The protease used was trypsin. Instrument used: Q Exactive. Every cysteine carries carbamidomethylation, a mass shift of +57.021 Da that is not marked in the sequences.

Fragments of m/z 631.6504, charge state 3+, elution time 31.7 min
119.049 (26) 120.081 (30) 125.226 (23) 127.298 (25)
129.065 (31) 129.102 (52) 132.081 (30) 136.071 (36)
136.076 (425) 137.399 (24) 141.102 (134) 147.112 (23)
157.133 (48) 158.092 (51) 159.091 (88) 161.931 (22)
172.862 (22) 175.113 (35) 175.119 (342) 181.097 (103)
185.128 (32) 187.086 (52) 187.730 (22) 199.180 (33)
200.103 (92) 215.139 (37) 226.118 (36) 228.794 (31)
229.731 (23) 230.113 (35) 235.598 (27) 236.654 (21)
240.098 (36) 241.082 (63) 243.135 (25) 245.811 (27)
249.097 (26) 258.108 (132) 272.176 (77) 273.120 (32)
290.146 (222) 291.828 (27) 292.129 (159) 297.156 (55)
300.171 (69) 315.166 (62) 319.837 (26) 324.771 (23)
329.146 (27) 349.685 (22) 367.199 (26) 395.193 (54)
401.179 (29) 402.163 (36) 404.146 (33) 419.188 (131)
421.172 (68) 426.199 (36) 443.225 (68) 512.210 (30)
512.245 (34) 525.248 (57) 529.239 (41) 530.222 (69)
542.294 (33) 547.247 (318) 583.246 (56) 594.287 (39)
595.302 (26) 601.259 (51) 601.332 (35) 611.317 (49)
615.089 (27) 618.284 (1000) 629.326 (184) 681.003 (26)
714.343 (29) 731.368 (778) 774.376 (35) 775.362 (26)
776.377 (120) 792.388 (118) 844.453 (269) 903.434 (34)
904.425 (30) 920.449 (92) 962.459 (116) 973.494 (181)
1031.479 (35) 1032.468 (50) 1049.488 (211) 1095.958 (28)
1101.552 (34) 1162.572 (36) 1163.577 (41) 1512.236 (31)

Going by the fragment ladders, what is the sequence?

For precursor m/z 631.6504 and charge 3+: neutral mass 1891.929 Da.

y ions read from the C-terminal end; the starting point is water plus a proton (19.018):
y1 175.119: +156.101 = R
y2 290.146: +115.027 = D
y3 419.188: +129.042 = E
y4 547.247: +128.059 = Q
y5 618.284: +71.037 = A
y6 731.368: +113.084 = L/I
y7 844.453: +113.085 = L/I
y8 973.494: +129.041 = E
y9 1101.552: +128.058 = Q
Going from the last y ion to the whole peptide (MH+): 791.38 = a gap, not read here

Here is the b series, read from the N-terminus and starting from a proton (1.007):
b ion 315.166: +314.159 = tentatively K + W, order unknown
b ion 443.225: +128.059 = Q
b ion 629.326: +186.101 = tentatively S + V, order unknown
b ion 792.388: +163.062 = Y
b ion 920.449: +128.061 = Q
b ion 1049.488: +129.039 = E
b ion 1162.572: +113.084 = L/I

What the steps support is [gap 314.159]Q[gap 186.101]YQELLAQEDR; they leave the rest open. Any L could be I.

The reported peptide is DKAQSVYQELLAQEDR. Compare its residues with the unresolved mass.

314.159 Da is DKA, whose residues add up to 314.159.
186.101 Da is SV, whose residues add up to 186.100.
The peptide's calculated mass is 1891.928 Da.

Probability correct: 0.98
Fragment ions: y1+ +R 175.119, y2+ +D 290.146, y3+ +E 419.188, y4+ +Q 547.247, y5+ +A 618.284, y6+ +L 731.368, y7+ +L 844.453, y8+ +E 973.494, y9+ +Q 1101.552, b3+ +DKA 315.166, b4+ +Q 443.225, b6+ +SV 629.326, b7+ +Y 792.388, b8+ +Q 920.449, b9+ +E 1049.488, b9++ 525.248, b10+ +L 1162.572, y1-NH3+ 158.092, y2-NH3+ 273.120, y3-H2O+ 401.179, y3-NH3+ 402.163, y4-H2O+ 529.239, y4-NH3+ 530.222, y5-NH3+ 601.259, y6-NH3+ 714.343, b2-H2O+ 226.118, b3-H2O+ 297.156, b4-NH3+ 426.199, b5-H2O+ 512.245, b6-H2O+ 611.317, b7-H2O+ 774.376, b7-NH3+ 775.362, b9-H2O+ 1031.479, b9-NH3+ 1032.468, a6+ 601.332, LA-CO internal 157.133, LA internal 185.128, AQ internal 200.103, EL-CO internal 215.139, QE-CO internal 230.113, QE-H2O internal 240.098, EL internal 243.135, QE internal 258.108, YQ internal 292.129, AQE internal 329.146, YQE internal 421.172, imm(Y) 136.076, b10+ isotope 1163.577